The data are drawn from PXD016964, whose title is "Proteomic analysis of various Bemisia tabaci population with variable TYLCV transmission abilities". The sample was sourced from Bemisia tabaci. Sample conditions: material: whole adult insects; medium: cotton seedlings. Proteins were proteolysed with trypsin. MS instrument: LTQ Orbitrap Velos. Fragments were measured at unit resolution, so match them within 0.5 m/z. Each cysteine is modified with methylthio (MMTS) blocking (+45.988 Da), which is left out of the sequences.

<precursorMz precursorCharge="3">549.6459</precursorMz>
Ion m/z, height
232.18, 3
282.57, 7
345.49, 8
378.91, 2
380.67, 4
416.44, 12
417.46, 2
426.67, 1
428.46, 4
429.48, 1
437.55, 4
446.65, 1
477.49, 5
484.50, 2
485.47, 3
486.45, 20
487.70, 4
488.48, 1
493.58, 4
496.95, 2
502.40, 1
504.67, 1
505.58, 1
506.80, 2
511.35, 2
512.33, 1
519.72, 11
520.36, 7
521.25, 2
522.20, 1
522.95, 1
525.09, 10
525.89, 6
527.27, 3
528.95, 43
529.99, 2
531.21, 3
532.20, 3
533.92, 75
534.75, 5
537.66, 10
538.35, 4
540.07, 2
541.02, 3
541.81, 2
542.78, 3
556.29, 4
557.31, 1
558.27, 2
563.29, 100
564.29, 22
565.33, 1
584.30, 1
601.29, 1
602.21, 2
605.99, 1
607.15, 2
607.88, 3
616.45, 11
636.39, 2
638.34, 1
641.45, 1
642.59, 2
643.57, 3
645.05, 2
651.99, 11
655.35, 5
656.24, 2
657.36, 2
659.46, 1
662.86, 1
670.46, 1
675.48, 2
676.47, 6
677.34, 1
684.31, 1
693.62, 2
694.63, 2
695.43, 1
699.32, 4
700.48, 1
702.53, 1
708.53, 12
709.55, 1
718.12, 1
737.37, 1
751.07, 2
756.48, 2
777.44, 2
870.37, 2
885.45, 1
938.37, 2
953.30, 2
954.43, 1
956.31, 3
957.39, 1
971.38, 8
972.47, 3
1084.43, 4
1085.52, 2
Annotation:
y2 232.18
y4 416.44
y4 M+1 417.46
b4 428.46
b4 M+1 429.48
b9 2+ 486.45
y9 2+ 496.95
b10-H2O 2+ 533.92
y10-H2O 2+ or y10-NH3 2+ 537.66
b5-H2O 538.35
b10 2+ 542.78
b5 556.29
b5 M+1 557.31
y5 563.29
y5 M+1 564.29
b11 2+ 616.45
b12 2+ 651.99
b6 655.35
b6 M+1 656.24
y6 676.47
y6 M+1 677.34
b13 2+ 708.53
b7 756.48
b8 870.37
b9 971.38
b9 M+1 972.47
Matches:
#1 KDIAQVTNTIFALGR, probability 99%
Molecular formula: C73H123N21O22
Theoretical neutral mass: 1645.9152 Da
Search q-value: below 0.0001
Species: Bemisia tabaci
Neutral mass: 1645.916 Da